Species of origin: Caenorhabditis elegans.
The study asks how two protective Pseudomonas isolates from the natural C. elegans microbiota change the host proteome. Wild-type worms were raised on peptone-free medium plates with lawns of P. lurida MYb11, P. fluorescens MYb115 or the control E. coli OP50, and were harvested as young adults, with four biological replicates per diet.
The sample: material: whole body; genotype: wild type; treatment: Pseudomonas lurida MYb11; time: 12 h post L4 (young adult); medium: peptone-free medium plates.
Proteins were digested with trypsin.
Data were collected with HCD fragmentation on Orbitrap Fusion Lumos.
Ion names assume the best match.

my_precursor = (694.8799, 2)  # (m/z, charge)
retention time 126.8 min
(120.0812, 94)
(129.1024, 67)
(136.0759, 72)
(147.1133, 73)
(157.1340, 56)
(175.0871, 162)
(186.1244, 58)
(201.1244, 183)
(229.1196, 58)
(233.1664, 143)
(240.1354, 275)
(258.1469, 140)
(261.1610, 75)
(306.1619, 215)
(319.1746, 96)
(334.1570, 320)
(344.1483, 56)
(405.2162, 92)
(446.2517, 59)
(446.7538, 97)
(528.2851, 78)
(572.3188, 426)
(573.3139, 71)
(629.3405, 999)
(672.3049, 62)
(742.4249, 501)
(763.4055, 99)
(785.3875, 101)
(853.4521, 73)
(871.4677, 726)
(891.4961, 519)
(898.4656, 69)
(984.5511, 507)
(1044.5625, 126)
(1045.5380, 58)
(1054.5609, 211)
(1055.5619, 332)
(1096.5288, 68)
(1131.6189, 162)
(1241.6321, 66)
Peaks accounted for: 120.08: F immonium | 201.12: internal SL | 233.17: internal LF-CO | 240.14: b3-H2O | 258.15: b3 | 261.16: internal LF | 319.17: y3 | 405.22: b4 | 572.32: y6 | 629.34: y7 | 742.42: y8 | 853.45: y9-H2O | 871.47: y9 | 984.55: y10 | 1131.62: y11
Match: GSLFIELGPGVSGR
Assignment confidence: high
Calculated monoisotopic mass: 1387.7460 Da; Precursor mass error: -0.5 ppm; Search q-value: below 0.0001; Organism: Caenorhabditis elegans; Observed mass: 1387.745 Da; Order not shown by the fragments: G1-L3, P9-V11, S12-R14